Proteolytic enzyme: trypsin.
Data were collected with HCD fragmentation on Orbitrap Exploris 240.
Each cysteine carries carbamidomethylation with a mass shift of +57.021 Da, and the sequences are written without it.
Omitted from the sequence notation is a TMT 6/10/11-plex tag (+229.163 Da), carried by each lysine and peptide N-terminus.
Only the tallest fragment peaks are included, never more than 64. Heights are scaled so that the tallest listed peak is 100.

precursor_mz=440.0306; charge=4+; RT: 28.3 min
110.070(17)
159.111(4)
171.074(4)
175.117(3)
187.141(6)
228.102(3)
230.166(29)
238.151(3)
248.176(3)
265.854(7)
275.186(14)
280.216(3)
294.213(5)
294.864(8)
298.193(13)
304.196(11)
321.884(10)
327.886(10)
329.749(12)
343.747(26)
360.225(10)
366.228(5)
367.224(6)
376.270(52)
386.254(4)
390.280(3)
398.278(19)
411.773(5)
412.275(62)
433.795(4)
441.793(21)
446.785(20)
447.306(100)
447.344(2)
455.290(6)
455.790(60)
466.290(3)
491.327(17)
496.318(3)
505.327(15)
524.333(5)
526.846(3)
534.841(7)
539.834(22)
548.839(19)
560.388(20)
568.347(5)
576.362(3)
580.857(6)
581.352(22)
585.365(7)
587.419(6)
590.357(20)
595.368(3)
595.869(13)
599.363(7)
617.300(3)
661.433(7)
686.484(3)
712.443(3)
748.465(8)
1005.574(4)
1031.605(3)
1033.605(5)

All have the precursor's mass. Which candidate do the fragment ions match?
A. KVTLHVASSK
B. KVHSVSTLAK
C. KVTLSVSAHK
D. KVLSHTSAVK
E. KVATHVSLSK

B, sequence KVHSVSTLAK.

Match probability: 0.99
Fragment assignments: 110.070: immonium H, 230.166: tag ion, 275.186: b3+++, 294.213: b1++, 304.196: b4+++, 343.747: b2++, 366.228: b6+++, 376.270: y1, 412.275: b3++, 446.785: b4-H2O++, 447.306: y2, 455.790: b4++, 496.318: b5-H2O++, 505.327: b5++, 539.834: b6-H2O++, 548.839: b6++, 560.388: y3, 587.419: b1, 590.357: b7-H2O++, 599.363: b7++, 661.433: y4, 686.484: b2, 748.465: y5